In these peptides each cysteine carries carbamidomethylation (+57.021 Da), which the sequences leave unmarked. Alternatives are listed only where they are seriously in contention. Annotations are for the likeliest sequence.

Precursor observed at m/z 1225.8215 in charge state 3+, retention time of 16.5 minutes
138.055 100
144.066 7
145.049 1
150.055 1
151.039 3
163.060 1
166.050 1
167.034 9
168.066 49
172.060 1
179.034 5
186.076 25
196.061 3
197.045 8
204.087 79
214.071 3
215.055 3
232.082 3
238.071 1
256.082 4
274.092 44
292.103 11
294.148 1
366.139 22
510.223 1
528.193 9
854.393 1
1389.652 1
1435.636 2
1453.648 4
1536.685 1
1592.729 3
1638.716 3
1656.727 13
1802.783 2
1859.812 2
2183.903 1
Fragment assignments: {"oxonium HexNAc fragment": 138.055, "oxonium HexNAc": 204.087, "oxonium HexNAc-2H2O": 168.066, "oxonium NeuAc-H2O": 274.092, "oxonium HexNAc-H2O": 186.076, "oxonium HexHexNAc": 366.139, "Y1+": 1656.727, "oxonium NeuAc": 292.103, "oxonium Hex2HexNAc": 528.193, "oxonium HexNAc fragment": 144.066, "Y0+": 1453.648, "Y2+": 1859.812, "Y1+Fuc+": 1802.783, "y7+": 854.393, "y2+": 294.148, "y4+": 510.223, "Y4+": 2183.903}
Best match: EGALN(+2221.79)DTKDSEM(+15.99)K
Confidence in the match: highly likely, 90%
Mods: an N-glycan of composition HexNAc4Hex6Fuc1NeuAc1 on N5 and oxidation on M12
Matched intensity: 87%
Backbone bonds with an ion: 3 of 12
Measured neutral mass: 3674.443 Da
Stretches of unproven order: E1-D6, T7-D9, S10-E11, M12-K13

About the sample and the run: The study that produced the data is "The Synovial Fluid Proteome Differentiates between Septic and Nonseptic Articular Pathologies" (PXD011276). The sample was taken from Equus caballus. The study profiles the equine synovial fluid proteome to find protein markers that separate septic from non-septic joint disease, and osteoarthritis from osteochondrosis. Synovial fluid from clinically diagnosed horses and from healthy abattoir joints was compared by label-free quantitative proteomics. The runs here cover the healthy, osteoarthritis and osteochondrosis groups. Enzymatic digestion was performed using trypsin. Instrument used: Q Exactive.